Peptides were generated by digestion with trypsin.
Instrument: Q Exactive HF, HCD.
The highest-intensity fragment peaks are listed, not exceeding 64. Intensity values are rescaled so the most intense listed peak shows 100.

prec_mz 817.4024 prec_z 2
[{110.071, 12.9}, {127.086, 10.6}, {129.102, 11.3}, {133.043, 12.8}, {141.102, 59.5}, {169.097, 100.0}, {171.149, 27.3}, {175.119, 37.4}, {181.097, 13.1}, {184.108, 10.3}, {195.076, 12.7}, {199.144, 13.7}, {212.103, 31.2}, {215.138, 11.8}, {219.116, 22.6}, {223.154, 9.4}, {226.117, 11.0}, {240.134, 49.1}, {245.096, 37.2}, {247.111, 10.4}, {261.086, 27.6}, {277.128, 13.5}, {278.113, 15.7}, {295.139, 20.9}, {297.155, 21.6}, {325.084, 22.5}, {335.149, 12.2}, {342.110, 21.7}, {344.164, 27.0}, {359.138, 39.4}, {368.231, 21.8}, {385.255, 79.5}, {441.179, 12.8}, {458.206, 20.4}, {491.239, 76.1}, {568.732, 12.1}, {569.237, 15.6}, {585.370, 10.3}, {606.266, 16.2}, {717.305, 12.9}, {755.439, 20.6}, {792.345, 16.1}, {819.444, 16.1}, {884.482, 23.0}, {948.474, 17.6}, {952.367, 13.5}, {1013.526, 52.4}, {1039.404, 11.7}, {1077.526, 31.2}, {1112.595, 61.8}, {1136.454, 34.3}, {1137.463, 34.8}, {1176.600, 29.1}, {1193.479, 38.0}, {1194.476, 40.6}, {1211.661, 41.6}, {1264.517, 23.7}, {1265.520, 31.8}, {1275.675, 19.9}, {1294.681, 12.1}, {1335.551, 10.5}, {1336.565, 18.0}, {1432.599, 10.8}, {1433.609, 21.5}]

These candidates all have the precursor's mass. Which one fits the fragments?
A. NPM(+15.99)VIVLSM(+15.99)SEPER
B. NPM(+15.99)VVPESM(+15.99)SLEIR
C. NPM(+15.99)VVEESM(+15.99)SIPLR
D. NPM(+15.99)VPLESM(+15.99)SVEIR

The answer is NPM(+15.99)VVEESM(+15.99)SIPLR, option C.

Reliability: 0.99
Labelled peaks: {"175.119": "y1", "184.108": "a2", "195.076": "b2-NH3", "212.103": "b2", "295.139": "b3-CH4SO", "342.110": "b3-NH3", "344.164": "int. PM(+15.99)V", "359.138": "b3", "368.231": "y3-NH3", "385.255": "y3", "441.179": "b4-NH3", "458.206": "b4", "585.370": "y5", "755.439": "y7-CH4SO", "819.444": "y7", "884.482": "y8-CH4SO", "948.474": "y8", "1013.526": "y9-CH4SO", "1077.526": "y9", "1112.595": "y10-CH4SO", "1136.454": "b10", "1137.463": "b10 M+1", "1176.600": "y10", "1211.661": "y11-CH4SO", "1275.675": "y11"}
Likely also present: VVPAAGPSC(+57.02)WDGVC(+57.02)R, charge 2, m/z 815.88; its peaks: b2 199.144, y2 335.149, y4 491.239, y5 606.266, y6 792.345, y8 1039.404, y10 1193.479, y11 1264.517, y12 1335.551, y13 1432.599